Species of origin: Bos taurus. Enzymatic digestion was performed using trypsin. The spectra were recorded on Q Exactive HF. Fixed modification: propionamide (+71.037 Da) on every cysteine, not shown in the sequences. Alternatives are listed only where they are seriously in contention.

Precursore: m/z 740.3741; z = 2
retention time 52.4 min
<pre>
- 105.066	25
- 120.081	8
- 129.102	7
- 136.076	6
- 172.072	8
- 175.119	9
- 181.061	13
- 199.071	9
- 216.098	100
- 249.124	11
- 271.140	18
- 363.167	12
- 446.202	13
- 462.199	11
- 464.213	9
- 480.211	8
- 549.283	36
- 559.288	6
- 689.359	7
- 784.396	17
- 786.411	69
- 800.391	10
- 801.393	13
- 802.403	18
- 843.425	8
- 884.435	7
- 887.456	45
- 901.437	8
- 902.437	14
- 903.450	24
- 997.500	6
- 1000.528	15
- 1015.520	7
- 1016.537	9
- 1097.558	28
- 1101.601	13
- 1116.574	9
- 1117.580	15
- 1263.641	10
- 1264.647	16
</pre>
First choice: SQFTITP(ox)GSEQIR - 55%
Precursor neutral mass: 1478.734 Da
Labelled peaks: 120.081 -> immonium F, 175.119 -> y1, 199.071 -> b2-NH3, 216.098 -> b2, 249.124 -> int(FT), 363.167 -> b3, 446.202 -> b4-H2O, 464.213 -> b4, 559.288 -> y10^2, 689.359 -> y6, 784.396 -> y7-H2O, 802.403 -> y7, 903.450 -> y8, 1016.537 -> y9, 1117.580 -> y10, 1264.647 -> y11